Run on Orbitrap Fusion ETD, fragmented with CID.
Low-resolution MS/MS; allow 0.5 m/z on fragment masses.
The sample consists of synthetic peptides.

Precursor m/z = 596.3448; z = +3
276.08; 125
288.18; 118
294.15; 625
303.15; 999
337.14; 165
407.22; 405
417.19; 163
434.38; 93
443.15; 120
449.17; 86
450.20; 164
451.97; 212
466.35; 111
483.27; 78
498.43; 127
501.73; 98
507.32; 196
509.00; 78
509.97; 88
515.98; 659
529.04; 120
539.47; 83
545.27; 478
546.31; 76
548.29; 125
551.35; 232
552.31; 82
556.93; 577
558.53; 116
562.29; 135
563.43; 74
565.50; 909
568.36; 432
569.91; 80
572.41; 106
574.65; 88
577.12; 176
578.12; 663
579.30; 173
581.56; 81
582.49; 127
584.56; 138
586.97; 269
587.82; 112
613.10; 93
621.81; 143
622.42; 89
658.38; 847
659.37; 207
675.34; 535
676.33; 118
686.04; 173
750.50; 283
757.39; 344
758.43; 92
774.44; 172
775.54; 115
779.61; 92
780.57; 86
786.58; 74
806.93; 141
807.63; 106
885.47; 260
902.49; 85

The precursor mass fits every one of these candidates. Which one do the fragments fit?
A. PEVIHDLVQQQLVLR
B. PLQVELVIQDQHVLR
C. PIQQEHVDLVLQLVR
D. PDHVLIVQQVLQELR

Best fit: D

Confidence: almost certain, 99%
Peak annotations: y2 at 288.18, y3 at 417.19, y4 at 545.27, y5 at 658.38, y6 at 757.39, y7 at 885.47, y9²⁺ at 556.93, b4 at 449.17, b5 at 562.29, b6 at 675.34, b7 at 774.44, b8 at 902.49, b8²⁺ at 451.97, b9²⁺ at 515.98, b10²⁺ at 565.50, b11²⁺ at 621.81, b12²⁺ at 686.04, b13²⁺ at 750.50, b14²⁺ at 806.93, y4 iso1 at 546.31, y5 iso1 at 659.37, b6 iso1 at 676.33, y6 iso1 at 758.43